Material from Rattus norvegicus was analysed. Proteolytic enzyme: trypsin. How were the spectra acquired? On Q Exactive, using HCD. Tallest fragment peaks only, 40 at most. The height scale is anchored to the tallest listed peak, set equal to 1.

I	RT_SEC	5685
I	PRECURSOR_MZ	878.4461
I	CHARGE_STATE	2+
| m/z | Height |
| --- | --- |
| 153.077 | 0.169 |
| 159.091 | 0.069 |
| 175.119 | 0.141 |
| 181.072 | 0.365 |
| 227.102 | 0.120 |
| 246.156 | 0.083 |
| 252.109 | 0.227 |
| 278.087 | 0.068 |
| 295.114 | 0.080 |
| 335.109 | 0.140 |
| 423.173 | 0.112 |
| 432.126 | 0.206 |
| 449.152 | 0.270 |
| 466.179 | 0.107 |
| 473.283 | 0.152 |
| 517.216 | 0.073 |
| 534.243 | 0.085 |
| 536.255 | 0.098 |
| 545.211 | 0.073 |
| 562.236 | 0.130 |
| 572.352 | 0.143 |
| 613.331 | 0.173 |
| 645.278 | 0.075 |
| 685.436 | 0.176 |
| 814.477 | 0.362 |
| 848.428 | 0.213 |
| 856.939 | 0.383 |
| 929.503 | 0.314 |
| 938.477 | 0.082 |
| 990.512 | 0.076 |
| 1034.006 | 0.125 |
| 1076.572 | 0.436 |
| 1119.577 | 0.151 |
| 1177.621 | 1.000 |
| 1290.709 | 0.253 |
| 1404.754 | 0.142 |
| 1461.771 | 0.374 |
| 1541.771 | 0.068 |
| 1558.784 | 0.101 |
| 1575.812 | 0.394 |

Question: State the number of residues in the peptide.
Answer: The peptide has 15 residues.

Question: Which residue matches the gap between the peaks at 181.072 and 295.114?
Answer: Measured gap 114.042 versus residue mass 114.043: a match to asparagine (N).

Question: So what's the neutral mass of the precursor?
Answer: It comes to 1754.878 Da, via (m/z − 1.00728) × 2.

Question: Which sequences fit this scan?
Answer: {"(+43.01)-HNGNITFDEIVNIAR": "probable"}

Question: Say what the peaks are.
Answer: {"a1": 153.077, "y1": 175.119, "b1": 181.072, "y2": 246.156, "b2-NH3": 278.087, "b2": 295.114, "b3-NH3": 335.109, "b4-NH3": 449.152, "b4": 466.179, "y4": 473.283, "b5-NH3": 562.236, "y5": 572.352, "y6": 685.436, "y7": 814.477, "y8": 929.503, "y9": 1076.572, "y10": 1177.621, "y11": 1290.709, "y12": 1404.754, "y13": 1461.771, "y14-NH3": 1558.784, "y14": 1575.812}

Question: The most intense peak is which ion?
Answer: Ion: y10. m/z: 1177.621. Corresponds to the last 10 residues (TFDEIVNIAR), charge 1+.

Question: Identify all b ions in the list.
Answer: b1, b2 and b4.

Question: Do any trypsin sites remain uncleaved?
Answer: No site was missed.